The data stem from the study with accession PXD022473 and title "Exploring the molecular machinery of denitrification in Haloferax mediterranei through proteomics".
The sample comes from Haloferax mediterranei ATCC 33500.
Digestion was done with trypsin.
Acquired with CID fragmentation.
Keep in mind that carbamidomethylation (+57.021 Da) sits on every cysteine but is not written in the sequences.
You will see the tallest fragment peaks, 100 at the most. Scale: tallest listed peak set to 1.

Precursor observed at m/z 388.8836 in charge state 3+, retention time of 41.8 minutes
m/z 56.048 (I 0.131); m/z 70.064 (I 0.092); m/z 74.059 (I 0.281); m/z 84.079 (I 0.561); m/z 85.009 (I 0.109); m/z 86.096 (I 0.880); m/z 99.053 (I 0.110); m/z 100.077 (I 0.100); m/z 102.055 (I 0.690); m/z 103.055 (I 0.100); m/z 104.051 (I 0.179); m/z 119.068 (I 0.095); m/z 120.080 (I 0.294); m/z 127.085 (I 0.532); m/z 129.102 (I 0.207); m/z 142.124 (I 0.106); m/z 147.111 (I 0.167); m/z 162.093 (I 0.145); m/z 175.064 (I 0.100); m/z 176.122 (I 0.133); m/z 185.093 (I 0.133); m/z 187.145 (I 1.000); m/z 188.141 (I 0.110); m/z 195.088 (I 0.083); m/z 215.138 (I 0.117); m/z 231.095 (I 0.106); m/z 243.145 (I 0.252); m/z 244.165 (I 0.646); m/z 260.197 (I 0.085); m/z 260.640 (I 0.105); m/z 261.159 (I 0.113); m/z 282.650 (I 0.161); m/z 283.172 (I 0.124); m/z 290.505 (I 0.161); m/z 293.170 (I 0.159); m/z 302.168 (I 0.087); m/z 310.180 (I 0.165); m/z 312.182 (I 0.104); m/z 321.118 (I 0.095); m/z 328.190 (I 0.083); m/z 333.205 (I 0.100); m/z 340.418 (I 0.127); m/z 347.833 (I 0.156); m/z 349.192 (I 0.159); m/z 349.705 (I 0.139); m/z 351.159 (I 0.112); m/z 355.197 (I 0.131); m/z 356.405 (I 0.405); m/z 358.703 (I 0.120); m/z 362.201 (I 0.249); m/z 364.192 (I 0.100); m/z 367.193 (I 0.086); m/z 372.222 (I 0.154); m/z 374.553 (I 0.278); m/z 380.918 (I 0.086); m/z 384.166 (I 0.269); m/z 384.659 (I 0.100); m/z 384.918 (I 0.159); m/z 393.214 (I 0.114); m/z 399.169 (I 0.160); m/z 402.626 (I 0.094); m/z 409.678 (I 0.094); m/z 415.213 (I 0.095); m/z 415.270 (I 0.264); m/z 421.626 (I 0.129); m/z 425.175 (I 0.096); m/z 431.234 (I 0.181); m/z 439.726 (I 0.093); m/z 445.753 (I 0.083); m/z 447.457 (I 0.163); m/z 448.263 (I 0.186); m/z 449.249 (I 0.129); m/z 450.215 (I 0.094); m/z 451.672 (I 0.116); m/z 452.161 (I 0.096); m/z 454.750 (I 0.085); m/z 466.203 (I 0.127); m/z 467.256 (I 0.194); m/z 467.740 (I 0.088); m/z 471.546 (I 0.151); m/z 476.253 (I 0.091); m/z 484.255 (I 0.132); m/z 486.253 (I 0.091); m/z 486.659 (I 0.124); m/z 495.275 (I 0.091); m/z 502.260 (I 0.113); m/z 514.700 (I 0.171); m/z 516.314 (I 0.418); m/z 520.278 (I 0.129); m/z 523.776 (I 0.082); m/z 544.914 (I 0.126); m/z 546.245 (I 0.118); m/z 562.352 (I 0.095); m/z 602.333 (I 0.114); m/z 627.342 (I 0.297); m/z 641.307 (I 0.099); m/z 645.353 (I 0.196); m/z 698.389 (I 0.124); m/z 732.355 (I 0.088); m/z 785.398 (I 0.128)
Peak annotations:
- 70.064: P immonium
- 74.059: y1^2+
- 84.079: K-NH3 immonium
- 86.096: L/I immonium
- 102.055: E immonium
- 120.080: F immonium
- 129.102: y1-H2O
- 147.111: y1
- 187.145: a2
- 215.138: b2
- 244.165: y2
- 355.197: y9^3+
- 358.703: y6^2+
- 362.201: b3
- 393.214: y7-H2O^2+
- 415.270: y3
- 431.234: b4-H2O
- 502.260: b5-H2O
- 516.314: y4
- 520.278: b5
- 523.776: y9-NH3^2+
- 627.342: y5-H2O
- 645.353: y5
- 698.389: y6-H2O
- 732.355: b7-H2O
Candidates, best first:
1. TIFSAETK[Carbamyl]PK, probability 0.90
Formula: C52H85N13O17